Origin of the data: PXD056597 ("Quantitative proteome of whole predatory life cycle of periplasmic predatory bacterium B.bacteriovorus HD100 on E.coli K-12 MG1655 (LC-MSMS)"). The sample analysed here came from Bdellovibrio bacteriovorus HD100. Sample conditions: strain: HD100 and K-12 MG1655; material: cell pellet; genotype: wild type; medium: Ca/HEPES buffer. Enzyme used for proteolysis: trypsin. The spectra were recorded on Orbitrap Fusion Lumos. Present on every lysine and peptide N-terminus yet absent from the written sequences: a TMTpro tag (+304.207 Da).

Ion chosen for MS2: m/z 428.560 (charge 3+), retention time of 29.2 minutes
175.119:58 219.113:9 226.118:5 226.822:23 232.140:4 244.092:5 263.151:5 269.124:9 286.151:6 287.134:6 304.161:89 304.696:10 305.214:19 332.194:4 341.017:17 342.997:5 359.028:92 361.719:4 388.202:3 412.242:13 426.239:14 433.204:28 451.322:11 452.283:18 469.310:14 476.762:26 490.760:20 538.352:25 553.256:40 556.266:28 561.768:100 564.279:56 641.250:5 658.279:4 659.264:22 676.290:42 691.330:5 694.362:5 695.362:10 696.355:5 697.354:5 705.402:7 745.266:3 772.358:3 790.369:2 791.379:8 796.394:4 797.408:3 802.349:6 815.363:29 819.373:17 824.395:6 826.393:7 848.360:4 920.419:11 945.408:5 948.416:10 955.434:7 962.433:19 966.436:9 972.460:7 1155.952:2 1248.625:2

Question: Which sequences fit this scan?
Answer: FRNEEER (very strong, 99%)

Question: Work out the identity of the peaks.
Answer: 175.119 is y1; 304.161 is y2; 433.204 is y3; 676.290 is y5; 452.283 is b1; 304.696 is b2++; 361.719 is b3++; 426.239 is b4++; 490.760 is b5++; 286.151 is y2-H2O; 287.134 is y2-NH3; 658.279 is y5-H2O; 659.264 is y5-NH3; 815.363 is y6-NH3; 705.402 is b3-NH3; 305.214 is whole tag

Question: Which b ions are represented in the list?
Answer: b1, b2, b3, b4 and b5.